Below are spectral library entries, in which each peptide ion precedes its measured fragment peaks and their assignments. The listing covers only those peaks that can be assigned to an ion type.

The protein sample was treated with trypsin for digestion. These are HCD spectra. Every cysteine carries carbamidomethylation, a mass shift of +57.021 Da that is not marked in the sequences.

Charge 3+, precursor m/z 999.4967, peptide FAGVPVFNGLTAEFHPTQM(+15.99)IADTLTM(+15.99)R
175.119	8	y1
191.118	15	a2
219.113	38	b2
276.134	100	b3
344.197	7	int(PVF)
347.208	85	a4
375.202	15	b4
472.255	5	b5
573.334	9	y5-64
637.333	20	y5
705.342	9	y12^2+
847.405	6	y14^2+
915.446	7	y16-64^2+
947.446	8	y16^2+
1083.018	12	y19^2+
1083.520	18	y9
1108.044	14	y20-64^2+
1140.043	14	y20^2+
1181.576	22	y21-64^2+
1213.587	50	y21^2+
1279.637	80	y23-64^2+
1302.634	9	y23-18^2+
1311.636	70	y23^2+
1345.675	34	y12-64
1389.681	6	y25^2+
1409.672	35	y12
1482.735	10	y13-64
1546.730	9	y13
1629.804	7	y14-64
Estimated confidence: secure, 99%

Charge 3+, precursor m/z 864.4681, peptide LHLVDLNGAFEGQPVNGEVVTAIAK
169.133	16	int(PV-28)
186.087	9	int(GQ)
197.128	9	int(PV)
218.149	9	y2
251.150	10	b2
276.134	7	int(GAF)
277.118	17	int(FE)
311.171	10	int(PVN)
364.234	11	b3
431.742	8	b8^2+
463.302	7	b4
503.318	11	y5
578.329	11	b5
590.832	8	y12-17^2+
596.304	7	int(PVNGEV)
599.345	40	y12^2+
602.387	13	y6
691.413	14	b6
701.455	13	y7
805.457	12	b7
862.477	16	b8
887.518	28	y9
905.520	7	a9
916.484	11	b9-17
933.515	65	b9
1001.562	55	y10
1080.583	27	b10
1100.630	13	y11
1197.682	100	y12
1209.625	16	b11
1266.646	14	b12
1377.689	7	b13-17
1382.763	9	y14
1394.704	41	b13
Estimated confidence: secure, 99%

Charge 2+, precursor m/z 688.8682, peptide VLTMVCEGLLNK
129.102	17	y1-18
143.118	7	int(GL-28)
147.113	16	y1
171.113	6	int(GL)
185.165	71	a2
199.180	72	int(LL-28)
205.100	18	int(TM-28)
213.159	49	b2
215.139	15	int(LT)
227.175	43	int(LL)
233.095	19	int(TM)
261.155	26	y2
296.197	21	b3-18
300.155	6	int(EGL)
314.207	31	b3
332.163	10	int(TMV)
347.102	5	int(CEG)
374.239	17	y3
427.237	9	b4-18
460.186	9	int(CEGL)
466.747	8	y8^2+
544.345	24	y5
630.327	6	y11-18^2+
673.386	18	y6
704.345	10	b6
833.417	85	y7
932.484	78	y8
1063.524	41	y9
1164.571	100	y10
1277.653	8	y11
Estimated confidence: secure, 99%

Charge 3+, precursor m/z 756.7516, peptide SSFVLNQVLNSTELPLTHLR
175.071	4	b2
175.119	7	y1
185.165	3	int(VL-28)
213.159	3	int(VL)
219.149	11	int(FV-28)
228.134	10	int(LN)
235.107	4	int(SF)
243.108	16	int(NQ)
247.144	5	int(FV)
288.203	4	y2
304.129	50	b3-18
322.139	30	b3
342.177	14	int(NQV)
356.192	12	int(LNQ)
368.727	10	y6^2+
393.213	9	a4
403.197	4	b4-18
421.208	21	b4
425.263	10	y3
455.261	13	int(VLNQ)
526.309	9	y4
534.291	5	b5
639.393	5	y5
640.852	5	y11^2+
641.353	5	y11^2+ isotope
697.393	9	y12^2+
736.446	100	y6
746.928	5	y13^2+
747.429	6	y13^2+ isotope
759.369	3	b7-17
776.392	6	b7
802.448	7	y14-17^2+
810.957	4	y14^2+
849.530	24	y7
858.439	6	b8-17
859.462	5	y15-17^2+
867.978	14	y15^2+
875.462	3	b8
916.008	6	y16-17^2+
924.519	14	y16^2+
925.022	18	y16^2+ isotope
974.053	4	y17^2+
978.572	20	y8
1079.619	20	y9
1166.651	24	y10
1263.672	6	y11-17
1280.693	36	y11
1376.752	5	y12-17
1393.778	34	y12
1492.846	8	y13
Estimated confidence: secure, 99%